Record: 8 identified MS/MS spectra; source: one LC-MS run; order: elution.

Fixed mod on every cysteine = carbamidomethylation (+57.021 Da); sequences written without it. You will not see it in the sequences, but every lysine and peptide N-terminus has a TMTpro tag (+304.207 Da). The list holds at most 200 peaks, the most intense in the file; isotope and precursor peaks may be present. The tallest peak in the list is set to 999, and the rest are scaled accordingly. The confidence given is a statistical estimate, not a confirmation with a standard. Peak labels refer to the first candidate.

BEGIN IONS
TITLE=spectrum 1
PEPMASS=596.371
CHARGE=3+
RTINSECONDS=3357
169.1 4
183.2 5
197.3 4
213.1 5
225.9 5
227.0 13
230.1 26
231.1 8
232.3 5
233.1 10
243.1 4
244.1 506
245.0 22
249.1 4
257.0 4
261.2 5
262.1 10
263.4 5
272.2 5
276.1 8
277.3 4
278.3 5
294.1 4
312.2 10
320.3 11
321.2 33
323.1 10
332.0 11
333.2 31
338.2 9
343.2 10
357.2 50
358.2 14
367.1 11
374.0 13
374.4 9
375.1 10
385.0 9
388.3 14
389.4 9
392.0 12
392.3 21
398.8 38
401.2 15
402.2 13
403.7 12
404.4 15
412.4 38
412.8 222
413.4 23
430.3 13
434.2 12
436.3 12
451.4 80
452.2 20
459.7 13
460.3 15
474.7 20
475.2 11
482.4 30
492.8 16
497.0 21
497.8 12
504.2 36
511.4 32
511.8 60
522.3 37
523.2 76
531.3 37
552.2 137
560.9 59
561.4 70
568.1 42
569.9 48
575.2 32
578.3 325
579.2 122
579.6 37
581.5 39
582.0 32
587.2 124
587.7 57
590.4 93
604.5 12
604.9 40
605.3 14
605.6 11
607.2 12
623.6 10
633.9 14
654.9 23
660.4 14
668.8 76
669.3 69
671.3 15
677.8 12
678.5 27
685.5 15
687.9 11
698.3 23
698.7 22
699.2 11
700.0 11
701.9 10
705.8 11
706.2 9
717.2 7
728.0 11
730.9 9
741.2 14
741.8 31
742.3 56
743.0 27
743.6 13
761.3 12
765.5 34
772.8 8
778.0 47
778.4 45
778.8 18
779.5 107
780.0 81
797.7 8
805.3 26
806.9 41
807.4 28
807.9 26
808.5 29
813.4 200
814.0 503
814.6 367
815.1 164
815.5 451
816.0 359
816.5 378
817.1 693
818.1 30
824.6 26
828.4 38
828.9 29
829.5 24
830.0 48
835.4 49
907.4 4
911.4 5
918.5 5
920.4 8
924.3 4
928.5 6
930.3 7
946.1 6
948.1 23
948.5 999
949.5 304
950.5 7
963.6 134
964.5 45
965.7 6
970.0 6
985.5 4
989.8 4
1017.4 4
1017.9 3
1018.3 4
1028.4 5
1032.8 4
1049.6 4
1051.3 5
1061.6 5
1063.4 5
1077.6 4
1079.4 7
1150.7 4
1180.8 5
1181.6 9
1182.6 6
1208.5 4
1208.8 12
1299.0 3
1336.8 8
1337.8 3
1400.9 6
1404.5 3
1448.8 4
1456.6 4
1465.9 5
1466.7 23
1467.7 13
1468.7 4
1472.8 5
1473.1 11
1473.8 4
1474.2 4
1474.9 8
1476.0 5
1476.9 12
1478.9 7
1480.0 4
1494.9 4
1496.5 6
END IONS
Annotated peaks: 412.8 b2^2+, 963.6 y5, 590.4 p-H2O^3+, 451.4 y1, 561.4 y2-H2O, 511.8 b4^2+, 964.5 y5 isotope, 604.9 b5^2+, 765.5 y3, 482.4 y5^2+, 824.6 b2, 698.7 y6^2+, 392.3 b1, 452.2 y1 isotope
First choice: SKPTWQK
Assignment confidence: 90%
Mods: only the fixed ones
Molecular formula: C64[13C]21H138N14[15N]6O20
Theoretical neutral mass: 1786.0923 Da
Explained intensity: 9%
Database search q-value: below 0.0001

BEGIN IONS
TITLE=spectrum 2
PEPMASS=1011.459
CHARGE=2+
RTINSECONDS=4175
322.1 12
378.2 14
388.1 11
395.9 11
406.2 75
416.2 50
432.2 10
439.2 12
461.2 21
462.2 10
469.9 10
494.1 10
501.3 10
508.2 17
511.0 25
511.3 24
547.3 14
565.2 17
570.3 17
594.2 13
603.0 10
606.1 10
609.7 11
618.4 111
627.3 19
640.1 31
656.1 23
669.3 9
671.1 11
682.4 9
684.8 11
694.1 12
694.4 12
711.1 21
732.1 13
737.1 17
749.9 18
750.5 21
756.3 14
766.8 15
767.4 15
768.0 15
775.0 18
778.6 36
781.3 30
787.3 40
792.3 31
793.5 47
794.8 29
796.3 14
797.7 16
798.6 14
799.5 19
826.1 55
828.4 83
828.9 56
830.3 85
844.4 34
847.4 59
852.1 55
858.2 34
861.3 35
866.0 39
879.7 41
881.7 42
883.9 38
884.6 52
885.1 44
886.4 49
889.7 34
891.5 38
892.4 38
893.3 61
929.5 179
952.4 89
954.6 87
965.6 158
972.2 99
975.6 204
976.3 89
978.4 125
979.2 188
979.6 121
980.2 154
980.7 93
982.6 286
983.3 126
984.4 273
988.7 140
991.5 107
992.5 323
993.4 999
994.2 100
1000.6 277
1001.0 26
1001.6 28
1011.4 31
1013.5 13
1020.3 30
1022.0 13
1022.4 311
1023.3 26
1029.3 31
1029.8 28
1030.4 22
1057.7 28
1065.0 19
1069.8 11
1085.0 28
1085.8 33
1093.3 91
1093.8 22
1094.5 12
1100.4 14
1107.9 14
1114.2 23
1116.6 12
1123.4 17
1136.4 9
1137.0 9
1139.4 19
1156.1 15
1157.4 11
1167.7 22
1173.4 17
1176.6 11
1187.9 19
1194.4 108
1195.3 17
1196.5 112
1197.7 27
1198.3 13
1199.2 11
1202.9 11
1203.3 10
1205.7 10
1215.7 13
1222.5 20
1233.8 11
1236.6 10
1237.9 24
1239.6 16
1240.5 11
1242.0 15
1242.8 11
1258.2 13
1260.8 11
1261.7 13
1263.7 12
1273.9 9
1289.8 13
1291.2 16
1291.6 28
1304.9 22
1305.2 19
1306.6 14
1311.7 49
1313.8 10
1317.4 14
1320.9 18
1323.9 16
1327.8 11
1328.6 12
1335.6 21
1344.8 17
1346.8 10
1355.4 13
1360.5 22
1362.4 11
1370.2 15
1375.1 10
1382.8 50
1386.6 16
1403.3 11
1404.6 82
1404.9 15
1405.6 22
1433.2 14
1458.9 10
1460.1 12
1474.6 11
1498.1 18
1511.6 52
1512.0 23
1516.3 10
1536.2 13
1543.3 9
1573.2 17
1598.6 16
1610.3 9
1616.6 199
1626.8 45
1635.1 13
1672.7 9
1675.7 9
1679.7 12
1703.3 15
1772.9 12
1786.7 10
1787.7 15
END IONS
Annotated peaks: 1022.4 y9, 982.6 b7-H2O, 1000.6 b7, 1616.6 y15, 929.5 b6, 1196.5 b9, 618.4 b3, 1194.4 y11, 1093.3 y10, 828.4 b5, 1404.6 y13, 406.2 b1, 826.1 y7, 1511.6 b12, 1382.8 b11, 1311.7 b10, 1626.8 b13, 640.1 y5, 1197.7 b9 isotope, 1023.3 y9 isotope, 511.0 y4, 711.1 y6, 1195.3 y11 isotope
First choice: TPDPLTAPVDAEDCGC
Assignment confidence: 99%
Mods: only the fixed ones
Molecular formula: C77[13C]7H133N19[15N]2O32S2
Theoretical neutral mass: 2020.9042 Da
Explained intensity: 26%
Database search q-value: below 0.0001

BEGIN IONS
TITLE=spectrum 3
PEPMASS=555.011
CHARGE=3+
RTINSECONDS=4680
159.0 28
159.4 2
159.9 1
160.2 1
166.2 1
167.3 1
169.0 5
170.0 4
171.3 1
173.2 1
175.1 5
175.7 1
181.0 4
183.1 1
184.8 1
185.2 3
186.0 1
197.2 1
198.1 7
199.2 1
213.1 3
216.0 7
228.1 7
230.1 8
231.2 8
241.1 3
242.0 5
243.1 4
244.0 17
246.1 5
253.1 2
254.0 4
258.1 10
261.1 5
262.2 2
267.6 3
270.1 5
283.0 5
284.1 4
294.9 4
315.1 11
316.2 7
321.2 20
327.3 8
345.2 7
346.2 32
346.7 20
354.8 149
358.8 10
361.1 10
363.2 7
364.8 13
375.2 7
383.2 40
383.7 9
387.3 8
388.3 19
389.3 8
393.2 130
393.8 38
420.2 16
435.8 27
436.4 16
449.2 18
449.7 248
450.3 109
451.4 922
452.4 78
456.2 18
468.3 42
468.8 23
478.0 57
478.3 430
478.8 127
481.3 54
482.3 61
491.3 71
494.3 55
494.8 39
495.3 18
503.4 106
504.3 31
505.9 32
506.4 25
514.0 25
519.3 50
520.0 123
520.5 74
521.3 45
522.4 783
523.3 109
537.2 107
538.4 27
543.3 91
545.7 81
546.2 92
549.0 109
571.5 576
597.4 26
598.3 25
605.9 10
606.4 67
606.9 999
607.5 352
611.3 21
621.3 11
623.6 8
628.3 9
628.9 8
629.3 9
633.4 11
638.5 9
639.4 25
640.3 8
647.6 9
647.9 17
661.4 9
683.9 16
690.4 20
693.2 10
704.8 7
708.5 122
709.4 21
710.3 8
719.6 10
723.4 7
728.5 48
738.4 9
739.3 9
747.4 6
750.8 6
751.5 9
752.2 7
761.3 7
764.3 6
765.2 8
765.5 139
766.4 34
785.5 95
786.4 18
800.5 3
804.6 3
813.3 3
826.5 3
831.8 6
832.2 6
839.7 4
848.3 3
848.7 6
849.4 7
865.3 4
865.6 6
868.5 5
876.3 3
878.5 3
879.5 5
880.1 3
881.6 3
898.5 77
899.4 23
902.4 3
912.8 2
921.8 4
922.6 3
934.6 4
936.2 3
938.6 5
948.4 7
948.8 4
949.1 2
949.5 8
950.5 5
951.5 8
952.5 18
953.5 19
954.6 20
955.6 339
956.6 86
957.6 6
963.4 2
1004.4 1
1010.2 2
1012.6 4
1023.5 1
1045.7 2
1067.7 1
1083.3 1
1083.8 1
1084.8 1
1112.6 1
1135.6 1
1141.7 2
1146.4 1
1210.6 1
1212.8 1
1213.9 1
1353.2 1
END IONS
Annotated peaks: 606.9 b9^2+, 451.4 y1, 522.4 y2, 571.5 b8^2+, 478.3 b7^2+, 955.6 b7, 449.7 b6^2+, 354.8 y3^2+, 765.5 y4, 393.2 b5^2+, 708.5 y3, 523.3 y2 isotope, 549.0 p-H2O^3+, 503.4 b2, 785.5 b5, 956.6 b7 isotope, 452.4 y1 isotope, 898.5 b6, 728.5 b4, 468.3 y6^2+, 383.2 y4^2+, 766.4 y4 isotope, 504.3 b2 isotope, 159.0 imm W, 899.4 b6 isotope, 709.4 y3 isotope, 690.4 y3-H2O, 786.4 b5 isotope
First choice: VVPQGLGWAK
Assignment confidence: 99%
Mods: only the fixed ones
Molecular formula: C66[13C]14H129N15[15N]4O18
Theoretical neutral mass: 1662.0114 Da
Explained intensity: 67%
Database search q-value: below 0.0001

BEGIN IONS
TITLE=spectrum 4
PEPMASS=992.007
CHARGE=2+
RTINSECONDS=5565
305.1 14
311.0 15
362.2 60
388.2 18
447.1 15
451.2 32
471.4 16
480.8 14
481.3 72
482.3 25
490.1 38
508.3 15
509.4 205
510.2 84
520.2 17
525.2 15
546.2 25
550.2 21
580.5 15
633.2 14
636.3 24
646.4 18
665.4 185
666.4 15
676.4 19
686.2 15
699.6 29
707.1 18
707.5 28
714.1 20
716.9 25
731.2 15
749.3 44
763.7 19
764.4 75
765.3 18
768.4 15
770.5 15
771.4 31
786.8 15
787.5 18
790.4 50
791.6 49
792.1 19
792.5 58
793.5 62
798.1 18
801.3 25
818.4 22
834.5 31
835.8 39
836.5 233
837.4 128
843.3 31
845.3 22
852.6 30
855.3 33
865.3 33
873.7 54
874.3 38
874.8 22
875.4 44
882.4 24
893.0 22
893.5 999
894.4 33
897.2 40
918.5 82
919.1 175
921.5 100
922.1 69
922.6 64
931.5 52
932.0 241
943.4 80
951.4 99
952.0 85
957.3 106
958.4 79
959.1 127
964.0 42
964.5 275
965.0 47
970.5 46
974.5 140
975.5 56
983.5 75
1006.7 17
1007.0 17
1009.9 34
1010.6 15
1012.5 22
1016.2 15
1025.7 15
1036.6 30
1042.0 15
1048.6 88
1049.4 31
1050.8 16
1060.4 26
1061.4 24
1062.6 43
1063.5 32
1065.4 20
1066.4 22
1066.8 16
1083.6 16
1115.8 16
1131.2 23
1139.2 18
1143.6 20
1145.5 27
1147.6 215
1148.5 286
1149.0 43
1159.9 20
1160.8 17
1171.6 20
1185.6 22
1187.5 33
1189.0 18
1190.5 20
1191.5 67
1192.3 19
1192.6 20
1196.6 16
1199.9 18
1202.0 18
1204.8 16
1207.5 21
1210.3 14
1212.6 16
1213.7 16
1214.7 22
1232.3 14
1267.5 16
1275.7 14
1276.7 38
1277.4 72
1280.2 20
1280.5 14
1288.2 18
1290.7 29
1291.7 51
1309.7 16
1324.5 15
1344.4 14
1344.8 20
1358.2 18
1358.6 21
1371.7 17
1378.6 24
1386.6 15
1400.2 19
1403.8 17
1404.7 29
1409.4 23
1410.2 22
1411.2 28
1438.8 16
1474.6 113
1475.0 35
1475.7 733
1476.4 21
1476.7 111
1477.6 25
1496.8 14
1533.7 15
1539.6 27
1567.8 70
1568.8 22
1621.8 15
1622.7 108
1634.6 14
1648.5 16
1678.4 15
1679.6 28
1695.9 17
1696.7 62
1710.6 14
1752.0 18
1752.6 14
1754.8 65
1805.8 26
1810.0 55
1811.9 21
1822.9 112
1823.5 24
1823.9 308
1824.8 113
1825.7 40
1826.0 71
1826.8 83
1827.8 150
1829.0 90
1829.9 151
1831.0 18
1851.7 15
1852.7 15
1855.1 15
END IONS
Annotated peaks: 836.5 b5, 1147.6 y9, 509.4 b2, 837.4 b5 isotope, 1474.6 y12, 921.5 y7, 510.2 b2 isotope, 481.3 a2, 1191.5 b8, 362.2 b1, 792.5 y6, 1062.6 b7, 1276.7 y10, 1063.5 b7 isotope, 1290.7 b9, 707.5 b4, 546.2 y4, 818.4 b5-H2O
First choice: GFPTEPEEVFEELR
Assignment confidence: 90%
Mods: only the fixed ones
Molecular formula: C84[13C]7H136N18[15N]2O29
Theoretical neutral mass: 1981.9958 Da
Explained intensity: 15%
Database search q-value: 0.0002

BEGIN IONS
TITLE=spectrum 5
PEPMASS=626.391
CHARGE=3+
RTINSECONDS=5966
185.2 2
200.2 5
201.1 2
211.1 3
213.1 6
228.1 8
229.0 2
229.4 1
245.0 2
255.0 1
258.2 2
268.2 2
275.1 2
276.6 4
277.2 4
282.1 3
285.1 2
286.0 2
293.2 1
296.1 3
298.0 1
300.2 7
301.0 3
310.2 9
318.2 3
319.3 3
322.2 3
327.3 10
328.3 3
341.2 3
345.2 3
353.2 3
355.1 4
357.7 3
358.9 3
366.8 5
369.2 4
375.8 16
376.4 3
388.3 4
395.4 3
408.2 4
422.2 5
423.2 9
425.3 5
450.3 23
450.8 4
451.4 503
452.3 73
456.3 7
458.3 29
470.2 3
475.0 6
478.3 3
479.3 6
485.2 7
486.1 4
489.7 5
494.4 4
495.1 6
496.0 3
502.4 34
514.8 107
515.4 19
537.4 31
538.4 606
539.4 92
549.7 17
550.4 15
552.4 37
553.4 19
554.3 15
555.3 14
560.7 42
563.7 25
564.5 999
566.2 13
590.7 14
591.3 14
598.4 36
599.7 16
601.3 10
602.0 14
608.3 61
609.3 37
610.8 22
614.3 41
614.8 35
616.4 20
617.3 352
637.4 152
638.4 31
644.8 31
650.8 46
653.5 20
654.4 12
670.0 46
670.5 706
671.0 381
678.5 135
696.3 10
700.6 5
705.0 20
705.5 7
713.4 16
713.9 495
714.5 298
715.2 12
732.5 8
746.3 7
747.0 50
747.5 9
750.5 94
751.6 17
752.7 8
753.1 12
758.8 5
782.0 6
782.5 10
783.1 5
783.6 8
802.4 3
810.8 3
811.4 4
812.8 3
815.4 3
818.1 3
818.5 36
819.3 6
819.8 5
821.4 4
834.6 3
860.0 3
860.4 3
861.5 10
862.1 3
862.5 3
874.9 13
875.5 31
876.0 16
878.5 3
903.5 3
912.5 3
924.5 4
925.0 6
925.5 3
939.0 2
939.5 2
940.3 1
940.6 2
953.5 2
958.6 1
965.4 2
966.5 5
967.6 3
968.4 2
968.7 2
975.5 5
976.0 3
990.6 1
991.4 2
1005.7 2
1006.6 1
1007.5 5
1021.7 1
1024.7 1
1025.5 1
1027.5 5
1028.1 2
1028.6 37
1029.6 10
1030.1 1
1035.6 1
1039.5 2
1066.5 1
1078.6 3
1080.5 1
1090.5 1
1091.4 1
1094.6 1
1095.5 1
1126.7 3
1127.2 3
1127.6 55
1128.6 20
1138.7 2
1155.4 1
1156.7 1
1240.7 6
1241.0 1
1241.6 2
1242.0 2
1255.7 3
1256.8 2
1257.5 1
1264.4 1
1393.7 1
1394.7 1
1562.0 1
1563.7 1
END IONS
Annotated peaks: 564.5 b8^2+, 670.5 b10^2+, 538.4 y2, 451.4 y1, 713.9 b11^2+, 637.4 y3, 514.8 b7^2+, 750.5 y4, 539.4 y2 isotope, 452.3 y1 isotope, 1127.6 b8, 1028.6 b7, 818.5 b5, 638.4 y3 isotope, 458.3 b6^2+, 616.4 y9^2+, 1128.6 b8 isotope, 705.0 b11-H2O^2+, 751.6 y4 isotope, 1029.6 b7 isotope, 819.3 b5 isotope
First choice: DLLGDPLVLVSK
Assignment confidence: 99%
Mods: only the fixed ones
Molecular formula: C74[13C]14H151N15[15N]4O24
Theoretical neutral mass: 1876.1530 Da
Explained intensity: 62%
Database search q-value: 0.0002

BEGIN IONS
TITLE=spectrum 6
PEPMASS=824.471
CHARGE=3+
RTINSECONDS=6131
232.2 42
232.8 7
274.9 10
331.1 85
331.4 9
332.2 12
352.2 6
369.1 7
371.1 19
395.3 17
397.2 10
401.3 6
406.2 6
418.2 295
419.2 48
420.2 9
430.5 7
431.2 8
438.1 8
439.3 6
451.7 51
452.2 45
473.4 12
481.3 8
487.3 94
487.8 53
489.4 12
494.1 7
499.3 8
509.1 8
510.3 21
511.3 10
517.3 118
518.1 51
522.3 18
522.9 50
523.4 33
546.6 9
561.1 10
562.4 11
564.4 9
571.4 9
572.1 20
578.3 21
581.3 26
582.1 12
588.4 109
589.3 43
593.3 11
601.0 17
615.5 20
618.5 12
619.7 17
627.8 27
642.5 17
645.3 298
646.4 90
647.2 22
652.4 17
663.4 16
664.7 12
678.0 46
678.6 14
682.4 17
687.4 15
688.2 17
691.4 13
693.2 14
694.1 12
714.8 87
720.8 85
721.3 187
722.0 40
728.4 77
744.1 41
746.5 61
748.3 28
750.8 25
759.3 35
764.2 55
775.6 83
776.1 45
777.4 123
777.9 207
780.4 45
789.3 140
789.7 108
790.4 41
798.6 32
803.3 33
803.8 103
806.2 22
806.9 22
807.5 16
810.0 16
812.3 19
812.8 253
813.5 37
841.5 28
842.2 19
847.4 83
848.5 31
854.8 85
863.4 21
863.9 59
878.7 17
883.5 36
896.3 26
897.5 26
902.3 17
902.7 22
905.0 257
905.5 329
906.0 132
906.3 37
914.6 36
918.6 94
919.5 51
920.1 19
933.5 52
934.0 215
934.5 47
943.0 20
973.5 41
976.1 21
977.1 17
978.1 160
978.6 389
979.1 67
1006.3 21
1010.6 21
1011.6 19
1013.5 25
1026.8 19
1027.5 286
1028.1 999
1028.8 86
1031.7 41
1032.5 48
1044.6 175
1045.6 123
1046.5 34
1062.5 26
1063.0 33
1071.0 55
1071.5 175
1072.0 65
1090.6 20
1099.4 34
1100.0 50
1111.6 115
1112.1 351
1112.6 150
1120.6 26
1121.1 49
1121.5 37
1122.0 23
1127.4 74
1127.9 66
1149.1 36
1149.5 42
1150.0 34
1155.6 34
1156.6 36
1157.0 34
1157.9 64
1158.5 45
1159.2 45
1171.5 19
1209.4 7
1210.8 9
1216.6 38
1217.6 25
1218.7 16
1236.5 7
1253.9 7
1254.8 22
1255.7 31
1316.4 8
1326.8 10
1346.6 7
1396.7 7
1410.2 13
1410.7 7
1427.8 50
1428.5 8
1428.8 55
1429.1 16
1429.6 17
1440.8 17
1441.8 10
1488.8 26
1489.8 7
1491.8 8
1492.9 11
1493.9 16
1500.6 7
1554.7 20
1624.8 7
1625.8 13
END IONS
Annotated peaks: 1112.1 b21-H2O^2+, 645.3 y7, 418.2 y4, 1027.5 b19^2+, 905.0 b16-H2O^2+, 812.8 b14^2+, 934.0 b17-H2O^2+ or b17-NH3^2+, 777.9 b13^2+, 721.3 b12^2+, 1071.5 b20^2+, 1044.6 b9, 978.1 b18^2+, 789.3 b6, 1045.6 b9 isotope, 517.3 y5, 588.4 y6, 918.6 y10, 487.3 b8^2+, 646.4 y7 isotope, 714.8 y14^2+, 331.1 y3, 847.4 y9, 746.5 y8, 518.1 y5 isotope, 919.5 y10 isotope, 1427.8 y14, 419.2 y4 isotope, 589.3 y6 isotope, 232.2 y2, 973.5 b8, 1031.7 y11, 1149.1 b22^2+, 848.5 y9 isotope, 627.8 b11^2+, 1254.8 b11, 863.4 b15^2+
First choice: ALGDAGIAAPLWLATTGAVSVGR
Assignment confidence: 99%
Mods: only the fixed ones
Molecular formula: C105[13C]7H184N28[15N]2O32
Theoretical neutral mass: 2470.3868 Da
Explained intensity: 41%
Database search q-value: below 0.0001

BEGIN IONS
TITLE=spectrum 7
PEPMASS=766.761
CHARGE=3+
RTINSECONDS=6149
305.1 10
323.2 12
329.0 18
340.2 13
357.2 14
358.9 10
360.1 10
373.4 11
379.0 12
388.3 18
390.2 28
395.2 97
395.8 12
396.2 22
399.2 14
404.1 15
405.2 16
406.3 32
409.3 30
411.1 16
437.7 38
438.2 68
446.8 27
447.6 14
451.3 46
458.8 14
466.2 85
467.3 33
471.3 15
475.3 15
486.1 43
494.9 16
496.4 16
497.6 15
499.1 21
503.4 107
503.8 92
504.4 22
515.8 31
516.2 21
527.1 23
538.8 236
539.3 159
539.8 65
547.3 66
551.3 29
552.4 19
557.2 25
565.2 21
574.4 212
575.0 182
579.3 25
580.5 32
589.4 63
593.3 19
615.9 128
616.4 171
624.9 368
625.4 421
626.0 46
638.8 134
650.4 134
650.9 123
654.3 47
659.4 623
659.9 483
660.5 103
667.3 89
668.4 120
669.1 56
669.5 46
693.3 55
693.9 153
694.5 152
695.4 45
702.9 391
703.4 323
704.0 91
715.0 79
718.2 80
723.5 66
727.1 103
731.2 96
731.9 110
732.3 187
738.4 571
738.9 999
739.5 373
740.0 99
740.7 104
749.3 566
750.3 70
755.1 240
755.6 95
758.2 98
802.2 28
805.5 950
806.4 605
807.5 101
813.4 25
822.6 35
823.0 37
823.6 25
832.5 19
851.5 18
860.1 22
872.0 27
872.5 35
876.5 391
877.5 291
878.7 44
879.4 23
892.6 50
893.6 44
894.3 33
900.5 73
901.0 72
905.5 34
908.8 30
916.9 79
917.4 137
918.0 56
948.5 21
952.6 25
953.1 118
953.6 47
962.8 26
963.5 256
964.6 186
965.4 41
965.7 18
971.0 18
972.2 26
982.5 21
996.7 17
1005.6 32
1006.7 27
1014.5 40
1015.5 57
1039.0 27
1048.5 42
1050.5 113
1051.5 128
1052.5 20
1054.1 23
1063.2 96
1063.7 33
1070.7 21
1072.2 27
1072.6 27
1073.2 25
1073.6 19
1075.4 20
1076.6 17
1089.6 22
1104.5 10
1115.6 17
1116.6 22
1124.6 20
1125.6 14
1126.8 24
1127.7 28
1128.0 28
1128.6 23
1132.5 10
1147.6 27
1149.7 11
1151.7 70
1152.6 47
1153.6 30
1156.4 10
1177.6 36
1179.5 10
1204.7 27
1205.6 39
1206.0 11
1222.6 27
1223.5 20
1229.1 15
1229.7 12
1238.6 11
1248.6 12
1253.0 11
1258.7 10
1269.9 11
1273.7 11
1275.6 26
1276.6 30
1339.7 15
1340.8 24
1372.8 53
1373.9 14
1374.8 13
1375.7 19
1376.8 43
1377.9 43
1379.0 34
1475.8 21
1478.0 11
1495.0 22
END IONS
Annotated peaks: 805.5 y7, 659.4 b10-H2O^2+, 806.4 y7 isotope, 738.4 b12-H2O^2+, 625.4 b9^2+, 702.9 b11-H2O^2+, 876.5 y8, 963.5 y9, 964.6 y9 isotope, 917.4 b15^2+, 650.4 a3, 615.9 b9-H2O^2+, 668.4 b10^2+, 1050.5 y10, 395.2 y3, 466.2 y4, 1151.7 y11, 892.6 b5, 1152.6 y11 isotope, 467.3 y4 isotope, 1005.6 b6, 1222.6 y12, 579.3 y5, 1223.5 y12 isotope
First choice: M(+15.99)LLTLLAATSSAPEIAGYR
Assignment confidence: 90%
Mods: oxidation on M1
Molecular formula: C96[13C]7H173N23[15N]2O31S
Theoretical neutral mass: 2297.2626 Da
Explained intensity: 33%
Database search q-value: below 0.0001

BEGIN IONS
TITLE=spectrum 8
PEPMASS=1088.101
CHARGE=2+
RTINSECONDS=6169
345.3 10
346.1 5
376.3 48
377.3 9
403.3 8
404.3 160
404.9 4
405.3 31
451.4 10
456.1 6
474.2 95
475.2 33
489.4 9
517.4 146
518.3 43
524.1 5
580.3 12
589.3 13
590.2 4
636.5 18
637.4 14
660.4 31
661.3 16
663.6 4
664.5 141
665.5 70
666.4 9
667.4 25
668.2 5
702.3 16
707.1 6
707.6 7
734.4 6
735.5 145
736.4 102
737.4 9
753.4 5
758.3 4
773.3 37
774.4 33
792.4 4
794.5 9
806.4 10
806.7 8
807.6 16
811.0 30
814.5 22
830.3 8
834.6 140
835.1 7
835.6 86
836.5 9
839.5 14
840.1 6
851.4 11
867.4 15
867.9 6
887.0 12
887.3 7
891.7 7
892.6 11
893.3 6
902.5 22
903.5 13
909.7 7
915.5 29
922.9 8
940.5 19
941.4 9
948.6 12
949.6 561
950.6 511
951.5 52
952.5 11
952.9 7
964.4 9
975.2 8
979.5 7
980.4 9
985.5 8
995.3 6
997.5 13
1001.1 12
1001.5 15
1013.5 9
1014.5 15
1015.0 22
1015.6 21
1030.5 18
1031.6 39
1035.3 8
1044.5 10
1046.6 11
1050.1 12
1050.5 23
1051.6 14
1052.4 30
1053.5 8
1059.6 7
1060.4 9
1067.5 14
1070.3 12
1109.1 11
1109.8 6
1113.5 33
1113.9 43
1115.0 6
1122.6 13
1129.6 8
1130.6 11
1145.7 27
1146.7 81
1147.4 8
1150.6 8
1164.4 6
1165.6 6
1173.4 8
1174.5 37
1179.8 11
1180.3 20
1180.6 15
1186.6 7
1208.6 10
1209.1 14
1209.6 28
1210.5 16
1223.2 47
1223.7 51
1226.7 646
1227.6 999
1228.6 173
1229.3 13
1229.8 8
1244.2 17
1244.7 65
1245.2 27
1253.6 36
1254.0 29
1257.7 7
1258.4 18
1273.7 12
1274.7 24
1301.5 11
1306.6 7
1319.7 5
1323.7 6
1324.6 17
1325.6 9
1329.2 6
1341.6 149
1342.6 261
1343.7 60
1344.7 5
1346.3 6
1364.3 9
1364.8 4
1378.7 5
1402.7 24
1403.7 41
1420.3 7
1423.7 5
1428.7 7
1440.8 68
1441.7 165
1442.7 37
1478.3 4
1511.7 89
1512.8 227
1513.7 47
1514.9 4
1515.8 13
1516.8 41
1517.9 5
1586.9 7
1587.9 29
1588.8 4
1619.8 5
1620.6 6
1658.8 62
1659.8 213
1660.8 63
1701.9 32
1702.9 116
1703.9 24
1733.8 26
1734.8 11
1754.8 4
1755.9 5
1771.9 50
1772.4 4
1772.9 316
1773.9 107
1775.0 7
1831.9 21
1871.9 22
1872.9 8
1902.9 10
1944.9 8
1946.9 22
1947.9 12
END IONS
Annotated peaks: 1226.7 y11, 949.6 b6, 404.3 b1, 1341.6 y12, 517.4 b2, 735.5 b4, 664.5 b3, 834.6 b5, 474.2 y4, 1511.7 y14, 665.5 b3 isotope, 1440.8 y13, 1658.8 y15, 1771.9 y16, 376.3 a1, 518.3 b2 isotope, 773.3 y7, 475.2 y4 isotope, 1701.9 b13, 660.4 y6, 1209.6 y11-NH3, 1145.7 b8, 1402.7 b10, 902.5 y8, 1210.5 y11-NH3 isotope, 661.3 y6 isotope, 903.5 y8 isotope
First choice: VLFAVDPVQEIADEAVR
Assignment confidence: 99%
Mods: only the fixed ones
Molecular formula: C92[13C]7H160N22[15N]2O30
Theoretical neutral mass: 2174.1908 Da
Explained intensity: 34%
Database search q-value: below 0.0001

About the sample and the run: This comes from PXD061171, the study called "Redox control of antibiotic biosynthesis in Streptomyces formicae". The biological material was derived from Streptomyces formicae. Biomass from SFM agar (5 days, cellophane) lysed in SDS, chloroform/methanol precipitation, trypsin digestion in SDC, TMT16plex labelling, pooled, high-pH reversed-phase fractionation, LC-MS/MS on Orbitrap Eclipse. The sample: material: whole-cell biomass; medium: SFM agar; time: 5 days growth. The protease used was trypsin. The peptide ions were fragmented by CID; the mass spectrometer was Orbitrap Eclipse. Fragments were measured at unit resolution, so match them within 0.5 m/z.